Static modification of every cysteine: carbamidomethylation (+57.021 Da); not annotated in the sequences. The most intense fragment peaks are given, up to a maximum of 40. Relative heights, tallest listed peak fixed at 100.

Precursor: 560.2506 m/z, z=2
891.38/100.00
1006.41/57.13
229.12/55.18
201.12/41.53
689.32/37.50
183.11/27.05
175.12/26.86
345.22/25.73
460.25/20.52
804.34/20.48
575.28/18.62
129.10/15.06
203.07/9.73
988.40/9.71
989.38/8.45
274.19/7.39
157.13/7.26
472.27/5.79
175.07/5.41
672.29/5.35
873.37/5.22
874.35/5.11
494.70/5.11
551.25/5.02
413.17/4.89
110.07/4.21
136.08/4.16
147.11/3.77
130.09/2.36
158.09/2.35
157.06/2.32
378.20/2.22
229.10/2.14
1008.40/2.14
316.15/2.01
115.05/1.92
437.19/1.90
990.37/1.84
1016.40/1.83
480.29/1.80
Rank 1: LDSDNDDAVR (confidence 99%)
Formula: C43H70N14O21
Calculated mass: 1118.4840 Da
Source protein: DNA-binding protein RFX7 (RFX7, Q2KHR2)
Residues: 1257-1266
Taxon: Homo sapiens
Measured neutral mass: 1118.487 Da
Order not fixed by the main ion series: none
Ions assigned:
891.38/100.00 y8
1006.41/57.13 y9
229.12/55.18 b2
201.12/41.53 a2
689.32/37.50 y6
183.11/27.05 ?
175.12/26.86 y1
345.22/25.73 y3
460.25/20.52 y4
804.34/20.48 y7
575.28/18.62 y5
129.10/15.06 ?
203.07/9.73 internal-DS
988.40/9.71 y9-H2O
989.38/8.45 y9-NH3
274.19/7.39 y2
157.13/7.26 ?
472.27/5.79 ?
175.07/5.41 internal-DS-CO
672.29/5.35 y6-NH3
873.37/5.22 y8-H2O
874.35/5.11 y8-NH3
494.70/5.11 y9-H2O^2
551.25/5.02 precursor-H2O^2
413.17/4.89 b4-H2O
110.07/4.21 ?
136.08/4.16 ?
147.11/3.77 ?
130.09/2.36 ?
158.09/2.35 y1-NH3
157.06/2.32 ?
378.20/2.22 ?
229.10/2.14 ?
1008.40/2.14 ?
316.15/2.01 b3
115.05/1.92 ?
437.19/1.90 y8-H2O^2
990.37/1.84 ?
1016.40/1.83 ?
480.29/1.80 ?

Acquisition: The biological material was derived from Homo sapiens. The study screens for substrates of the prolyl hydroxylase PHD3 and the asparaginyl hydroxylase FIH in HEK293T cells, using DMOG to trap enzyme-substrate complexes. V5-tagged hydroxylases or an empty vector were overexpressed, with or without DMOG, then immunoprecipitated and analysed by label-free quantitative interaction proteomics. For digestion, trypsin was used. Fragmented using HCD.